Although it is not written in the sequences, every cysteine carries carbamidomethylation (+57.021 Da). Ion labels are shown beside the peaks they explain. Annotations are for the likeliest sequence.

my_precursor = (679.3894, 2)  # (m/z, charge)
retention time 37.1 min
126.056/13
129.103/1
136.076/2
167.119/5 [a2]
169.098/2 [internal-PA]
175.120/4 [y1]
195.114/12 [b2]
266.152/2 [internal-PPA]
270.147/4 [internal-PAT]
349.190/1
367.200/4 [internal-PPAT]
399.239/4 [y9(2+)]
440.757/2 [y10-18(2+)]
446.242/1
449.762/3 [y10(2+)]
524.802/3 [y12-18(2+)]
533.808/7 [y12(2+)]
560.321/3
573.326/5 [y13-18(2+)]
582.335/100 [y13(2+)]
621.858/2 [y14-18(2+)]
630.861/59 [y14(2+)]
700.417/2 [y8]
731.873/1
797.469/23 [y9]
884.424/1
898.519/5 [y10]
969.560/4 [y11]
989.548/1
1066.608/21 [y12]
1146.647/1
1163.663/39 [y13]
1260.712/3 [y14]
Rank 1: PPPPATPGAGGLAVR (confident, 99%)
Molecular formula: C61H100N18O17; Calculated mass: 1356.7514 Da; Share of listed intensity explained: 92%; Backbone bonds with an ion: 8 of 14; Protein's organism: Homo sapiens; Precursor neutral mass: 1356.764 Da; Residues whose order the peaks leave open: G8-V14

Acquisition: Species sampled: Homo sapiens. The method of fragmentation was HCD.